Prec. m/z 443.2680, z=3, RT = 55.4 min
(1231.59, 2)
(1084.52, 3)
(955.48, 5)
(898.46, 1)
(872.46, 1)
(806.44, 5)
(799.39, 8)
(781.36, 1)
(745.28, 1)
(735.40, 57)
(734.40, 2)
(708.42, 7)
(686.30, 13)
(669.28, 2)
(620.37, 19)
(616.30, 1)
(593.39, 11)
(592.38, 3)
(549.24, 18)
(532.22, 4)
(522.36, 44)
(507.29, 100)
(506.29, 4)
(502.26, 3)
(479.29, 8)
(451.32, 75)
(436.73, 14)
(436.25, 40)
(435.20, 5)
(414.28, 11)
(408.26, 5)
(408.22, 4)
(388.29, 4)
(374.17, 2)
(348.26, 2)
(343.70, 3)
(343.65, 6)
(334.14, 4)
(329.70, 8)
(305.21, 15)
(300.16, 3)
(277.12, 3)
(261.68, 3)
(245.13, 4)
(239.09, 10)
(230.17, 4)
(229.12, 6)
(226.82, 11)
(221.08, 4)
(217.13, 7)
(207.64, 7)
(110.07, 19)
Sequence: (+304.21)-MAIDAAK(+304.21) [0.99]
Mods: a TMTpro tag on the N-terminus and a TMTpro tag on K7 | Molecular formula: C46[13C]14H104N10[15N]4O16S | Monoisotopic mass: 1326.7827 Da | Explained intensity: 66% | Source protein: Probable transcriptional regulatory protein Bd1964 (Bd1964, P62033) | Location: 47-53 | Taxon: Bdellovibrio bacteriovorus | Measured neutral mass: 1326.782 Da
Peak assignments: 229.12 [int. ID] | 261.68 [y2++] | 300.16 [int. AID] | 305.21 [tag ion] | 408.26 [a1] | 436.25 [b1] | 451.32 [y1] | 479.29 [a2] | 507.29 [b2] | 522.36 [y2] | 592.38 [a3] | 593.39 [y3] | 620.37 [b3] | 708.42 [y4] | 735.40 [b4] | 806.44 [b5]
Likely also present: (+304.21)-HPFEGVLHNMER, 4+, precursor 443.23. Ions: 435.20 [y3] | 549.24 [y4] | 686.30 [y5] | 799.39 [y6] | 872.46 [b5] | 898.46 [y7] | 955.48 [y8] | 1084.52 [y9] | 1231.59 [y10]

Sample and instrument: Source organism: Bdellovibrio bacteriovorus HD100. Sample details: strain: HD100 and K-12 MG1655; material: cell pellet; genotype: wild type; medium: Ca/HEPES buffer. Proteolysis: trypsin. The mass spectrometer used for acquisition was Orbitrap Fusion Lumos.